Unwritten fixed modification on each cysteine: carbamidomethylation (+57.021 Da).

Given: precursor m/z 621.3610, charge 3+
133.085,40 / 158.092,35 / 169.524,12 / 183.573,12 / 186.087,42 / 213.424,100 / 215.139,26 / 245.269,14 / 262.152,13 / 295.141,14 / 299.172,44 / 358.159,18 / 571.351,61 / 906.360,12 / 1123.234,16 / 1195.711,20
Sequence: NALPDRPLIAMVPVSLR
How sure: strong, 90%
Theoretical neutral mass: 1861.0608 Da
Bonds covered: 4 of 16
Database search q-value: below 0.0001
From protein: Probable diacyglycerol O-acyltransferase tgs2 (tgs2, P9WKC7)
Residues: 278-294
Species: Mycobacterium tuberculosis
Order not fixed by the main ion series: N1-A2, P4-R6, P7-V12, P13-R17
Marked peaks: 158.092 = a(2), 186.087 = b(2), 299.172 = b(3), 571.351 = y(5), 1195.711 = y(11)

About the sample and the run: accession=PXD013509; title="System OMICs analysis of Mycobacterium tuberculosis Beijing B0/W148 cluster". Sample organism: Mycobacterium tuberculosis. Conditions of this sample: material: cells; medium: Middlebrook 7H9 with OADC; extract: whole-cell lysate, in-gel trypsin digest. The protease here was trypsin. Run on Q Exactive.